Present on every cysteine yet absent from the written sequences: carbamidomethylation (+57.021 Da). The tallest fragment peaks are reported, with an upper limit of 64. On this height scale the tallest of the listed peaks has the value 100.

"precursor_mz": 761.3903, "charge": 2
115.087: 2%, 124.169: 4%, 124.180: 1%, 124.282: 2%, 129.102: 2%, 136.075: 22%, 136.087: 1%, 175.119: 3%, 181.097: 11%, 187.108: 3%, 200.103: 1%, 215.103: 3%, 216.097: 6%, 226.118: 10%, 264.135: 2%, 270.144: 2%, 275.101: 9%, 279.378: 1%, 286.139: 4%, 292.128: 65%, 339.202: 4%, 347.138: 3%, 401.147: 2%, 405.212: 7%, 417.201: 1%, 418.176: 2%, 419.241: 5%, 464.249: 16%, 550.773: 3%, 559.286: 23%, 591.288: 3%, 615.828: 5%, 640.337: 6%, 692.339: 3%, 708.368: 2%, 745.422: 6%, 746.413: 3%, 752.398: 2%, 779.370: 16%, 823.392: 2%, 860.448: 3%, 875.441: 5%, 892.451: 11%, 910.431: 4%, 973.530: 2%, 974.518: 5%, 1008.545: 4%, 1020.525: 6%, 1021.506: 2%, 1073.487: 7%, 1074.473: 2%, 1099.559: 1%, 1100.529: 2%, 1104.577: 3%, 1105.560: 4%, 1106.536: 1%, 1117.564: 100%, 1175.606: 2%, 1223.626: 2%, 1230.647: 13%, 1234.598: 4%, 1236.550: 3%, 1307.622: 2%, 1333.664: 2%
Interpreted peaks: y1 (175.12), y3 (419.24), y5 (591.29), y6 (692.34), y7 (779.37), y8 (892.45), y10 (1117.56), y10++ (559.29), y11 (1230.65), y11++ (615.83), b2 (292.13), b3 (405.21), y10-H2O (1099.56), y10-NH3 (1100.53), y10-NH3++ (550.77), b2-NH3 (275.10), a2 (264.14), int. PQ (226.12), int. QIP (339.20), imm Y (136.08)
Match: YQIPQISTGDMLR, very strong, 99%
Modified residues: none
Mass error: +0.2 ppm
Explained intensity: 67%
Bond coverage: 8 of 12
Protein match: Adenylate kinase (adk, A0A9E4U0F0)
Position in protein: 24-36
Precursor neutral mass: 1520.766 Da

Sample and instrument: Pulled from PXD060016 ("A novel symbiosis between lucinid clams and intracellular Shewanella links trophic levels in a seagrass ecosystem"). Recorded for this sample: organism: Loripes orbiculatus with symbionts (Candidatus Thiodiazotropha taylori, Shewanella sp.); material: gill tissue; setting: intertidal seagrass sediment. Digest: trypsin. The mass spectrometer used was Q Exactive HF, with HCD as the fragmentation method.